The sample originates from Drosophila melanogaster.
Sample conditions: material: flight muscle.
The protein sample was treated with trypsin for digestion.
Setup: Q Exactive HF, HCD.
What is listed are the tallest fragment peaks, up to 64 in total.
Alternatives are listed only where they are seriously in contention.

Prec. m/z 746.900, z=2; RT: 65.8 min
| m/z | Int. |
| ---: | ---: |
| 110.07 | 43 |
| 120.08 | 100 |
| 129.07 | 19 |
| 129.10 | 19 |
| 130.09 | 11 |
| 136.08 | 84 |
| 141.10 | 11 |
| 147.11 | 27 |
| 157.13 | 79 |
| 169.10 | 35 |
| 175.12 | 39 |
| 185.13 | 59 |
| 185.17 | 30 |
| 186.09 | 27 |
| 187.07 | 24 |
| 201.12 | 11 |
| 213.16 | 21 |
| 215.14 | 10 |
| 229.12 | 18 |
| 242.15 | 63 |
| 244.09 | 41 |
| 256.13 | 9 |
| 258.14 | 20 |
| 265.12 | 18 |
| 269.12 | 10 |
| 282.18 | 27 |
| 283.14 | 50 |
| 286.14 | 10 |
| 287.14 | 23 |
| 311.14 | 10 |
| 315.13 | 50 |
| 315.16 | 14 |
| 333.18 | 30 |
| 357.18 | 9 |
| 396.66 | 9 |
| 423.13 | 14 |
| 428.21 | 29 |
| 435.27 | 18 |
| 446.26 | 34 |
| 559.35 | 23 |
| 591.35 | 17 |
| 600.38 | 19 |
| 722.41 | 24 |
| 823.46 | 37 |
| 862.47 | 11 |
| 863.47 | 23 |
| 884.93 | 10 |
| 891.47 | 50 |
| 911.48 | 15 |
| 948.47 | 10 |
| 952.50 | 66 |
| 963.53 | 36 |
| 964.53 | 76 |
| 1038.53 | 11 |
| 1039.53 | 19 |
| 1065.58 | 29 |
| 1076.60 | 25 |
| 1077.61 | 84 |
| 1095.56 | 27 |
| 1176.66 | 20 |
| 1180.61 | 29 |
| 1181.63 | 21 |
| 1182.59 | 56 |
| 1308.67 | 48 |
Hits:
* LAGADIETYLLE[Carbamidomethyl]K [90%]
PTMs: carbamidomethylation on E12
Chemical formula: C67H109N15O23
Calculated mass: 1491.7821 Da
Observed mass: 1491.785 Da
Order not fixed by the main ion series: L1-A2
Fragment assignments: 129.10: y1-H2O, 130.09: y1-NH3, 136.08: imm. Y, 147.11: y1, 157.13: a2, 185.13: b2, 242.15: b3, 244.09: GAD internal, 315.13: AGAD internal, 315.16: y2-H2O, 333.18: y2, 357.18: GADI internal, 428.21: b5, 446.26: y3, 559.35: y4, 722.41: y5, 823.46: y6, 952.50: y7, 1065.58: y8, 1180.61: y9, 1308.67: y11